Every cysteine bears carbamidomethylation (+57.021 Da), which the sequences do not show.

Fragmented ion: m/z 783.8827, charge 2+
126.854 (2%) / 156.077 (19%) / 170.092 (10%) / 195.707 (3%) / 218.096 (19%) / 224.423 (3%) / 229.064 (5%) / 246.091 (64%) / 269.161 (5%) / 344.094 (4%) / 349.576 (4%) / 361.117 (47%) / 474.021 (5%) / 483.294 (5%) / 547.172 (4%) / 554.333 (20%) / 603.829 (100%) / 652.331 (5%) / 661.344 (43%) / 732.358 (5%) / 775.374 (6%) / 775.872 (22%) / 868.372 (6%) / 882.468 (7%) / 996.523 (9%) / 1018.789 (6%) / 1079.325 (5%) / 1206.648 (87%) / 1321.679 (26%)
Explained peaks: 156.077: y1+ +H; 269.161: y2+ +L; 483.294: y4+ +TL; 554.333: y5+ +A; 882.468: y8+ +DNV; 996.523: y9+ +N; 1206.648: y11+ +PL; 603.829: y11++; 1321.679: y12+ +D; 661.344: y12++; 246.091: b2+ +NM; 361.117: b3+ +D; 652.331: y12-H2O++; 229.064: b2-NH3+; 344.094: b3-NH3+; 218.096: a2+; 775.374: p-NH3++
Rank 1: NMDPLNDNVATLLH
Estimated confidence: high
Mods: none
Molecular formula: C66H107N19O23S
Matched intensity: 86%
Bonds covered: 8 of 13
Protein match: Myosin-10 (MYH10, P35580)
Organism: Homo sapiens
Order taken from the database: N1-M2, P4-L5, D7-V9, T11-L12

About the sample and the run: Sample species: Homo sapiens. Tandem mass spectra were obtained by HCD.